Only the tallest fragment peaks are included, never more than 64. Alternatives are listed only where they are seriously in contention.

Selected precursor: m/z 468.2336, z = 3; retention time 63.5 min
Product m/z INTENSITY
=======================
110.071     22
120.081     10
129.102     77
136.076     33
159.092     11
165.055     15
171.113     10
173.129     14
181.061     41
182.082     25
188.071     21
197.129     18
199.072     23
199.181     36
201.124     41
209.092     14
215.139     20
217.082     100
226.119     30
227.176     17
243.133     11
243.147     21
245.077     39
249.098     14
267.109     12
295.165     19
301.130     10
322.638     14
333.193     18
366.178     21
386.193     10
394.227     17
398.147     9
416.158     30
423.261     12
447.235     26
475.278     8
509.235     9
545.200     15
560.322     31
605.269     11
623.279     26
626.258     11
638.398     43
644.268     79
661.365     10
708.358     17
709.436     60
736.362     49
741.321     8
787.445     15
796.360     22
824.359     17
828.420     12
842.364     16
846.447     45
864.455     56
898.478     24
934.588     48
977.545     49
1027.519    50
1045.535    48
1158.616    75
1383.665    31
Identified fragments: [(110.071, "imm H"), (136.076, "imm Y"), (182.082, "y1"), (217.082, "a2"), (245.077, "b2"), (295.165, "y2"), (394.227, "y6(2+)"), (423.261, "y3"), (509.235, "internal IEEH"), (787.445, "y6"), (898.478, "y7-H2O"), (1027.519, "y8-H2O"), (1045.535, "y8"), (1158.616, "y9")]
Top candidate: DEIEEHNIKIY (0.99)
PTMs: none
Elemental formula: C62H95N15O22
Error: +1.0 ppm
Share of listed intensity explained: 28%
Likely co-fragmented peptide: VEHYDPTINKW (3+), giving y2 333.193, b3 366.178, y3 447.235, y4 560.322, b5 644.268, y5 661.365, b6 741.321, b7 842.364

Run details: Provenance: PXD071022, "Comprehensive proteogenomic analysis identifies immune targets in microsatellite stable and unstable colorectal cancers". The specimen is from Homo sapiens. Experimental condition: material: primary tumor tissue (colon); clinical group: colorectal signet ring cell carcinoma; extract: HLA class I peptides (W6/32 immunoprecipitation). Enzyme: none (no digestion step). Instrument for these spectra: Orbitrap Ascend.